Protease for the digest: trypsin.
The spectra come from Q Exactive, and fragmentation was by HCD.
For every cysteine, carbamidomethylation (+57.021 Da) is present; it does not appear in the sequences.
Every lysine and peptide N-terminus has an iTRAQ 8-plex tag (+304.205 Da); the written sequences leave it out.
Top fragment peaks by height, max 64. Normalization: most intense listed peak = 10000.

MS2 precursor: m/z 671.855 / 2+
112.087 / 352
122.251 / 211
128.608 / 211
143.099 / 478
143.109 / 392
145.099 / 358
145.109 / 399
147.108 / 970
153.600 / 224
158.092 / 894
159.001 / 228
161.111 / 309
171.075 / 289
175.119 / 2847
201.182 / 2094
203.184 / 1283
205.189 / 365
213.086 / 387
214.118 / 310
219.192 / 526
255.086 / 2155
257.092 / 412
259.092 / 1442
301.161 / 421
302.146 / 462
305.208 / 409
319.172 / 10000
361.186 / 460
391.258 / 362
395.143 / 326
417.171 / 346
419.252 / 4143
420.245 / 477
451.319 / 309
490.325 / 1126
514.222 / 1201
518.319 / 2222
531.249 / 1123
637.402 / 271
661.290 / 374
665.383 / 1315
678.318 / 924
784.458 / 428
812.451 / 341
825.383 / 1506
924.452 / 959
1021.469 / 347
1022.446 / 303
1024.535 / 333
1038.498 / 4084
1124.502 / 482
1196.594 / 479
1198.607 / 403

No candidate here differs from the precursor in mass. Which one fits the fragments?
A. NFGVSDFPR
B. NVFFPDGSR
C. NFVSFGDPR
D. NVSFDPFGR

B; NVFFPDGSR. Matches (b and y ions) = 3 for A, 11 for B, 5 for C and 5 for D.

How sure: secure, 99%
Marked peaks:
- y1, 175.119
- y3, 319.172
- y5, 531.249
- y6, 678.318
- y7, 825.383
- y8, 924.452
- b1, 419.252
- b2, 518.319
- b3, 665.383
- b4, 812.451
- b6, 1024.535
- y1-NH3, 158.092
- y3-H2O, 301.161
- y3-NH3, 302.146
- y4-NH3, 417.171
- y5-NH3, 514.222
- y6-NH3, 661.290
- a1, 391.258
- a2, 490.325
- a3, 637.402
- a4, 784.458
- internal-PD, 213.086
- imm R-NH3, 112.087
- whole tag, 305.208